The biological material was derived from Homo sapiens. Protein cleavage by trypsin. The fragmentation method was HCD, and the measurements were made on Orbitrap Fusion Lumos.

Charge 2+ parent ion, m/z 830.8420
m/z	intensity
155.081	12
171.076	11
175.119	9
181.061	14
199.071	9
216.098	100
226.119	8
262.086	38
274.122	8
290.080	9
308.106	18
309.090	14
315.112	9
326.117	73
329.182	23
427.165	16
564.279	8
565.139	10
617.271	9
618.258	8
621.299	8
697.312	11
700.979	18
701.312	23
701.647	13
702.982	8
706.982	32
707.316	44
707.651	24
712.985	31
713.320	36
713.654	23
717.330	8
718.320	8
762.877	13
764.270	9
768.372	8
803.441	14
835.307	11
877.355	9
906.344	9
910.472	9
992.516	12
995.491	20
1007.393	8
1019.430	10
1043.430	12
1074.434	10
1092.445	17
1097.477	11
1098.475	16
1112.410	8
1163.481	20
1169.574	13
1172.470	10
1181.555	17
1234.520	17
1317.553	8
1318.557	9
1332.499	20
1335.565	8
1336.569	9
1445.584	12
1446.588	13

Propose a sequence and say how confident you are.
SQLC(+57.02)EC(+57.02)DKAAATC(+57.02)F
Confidence in the match: 99%

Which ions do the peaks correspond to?
326.117 -> y2; 427.165 -> y3; 768.372 -> y7; 1043.430 -> y9; 1172.470 -> y10; 1332.499 -> y11; 1445.584 -> y12; 216.098 -> b2; 329.182 -> b3; 618.258 -> b5; 1092.445 -> b9; 1163.481 -> b10; 1234.520 -> b11; 1335.565 -> b12; 308.106 -> y2-H2O; 199.071 -> b2-NH3; 1074.434 -> b9-H2O; 1317.553 -> b12-H2O; 565.139 -> internal-C(+57.02)EC(+57.02)D; 1318.557 -> b12-H2O 13C; 1336.569 -> b12 13C; 1446.588 -> y12 13C

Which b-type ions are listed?
b2, b3, b5, b9, b10, b11 and b12.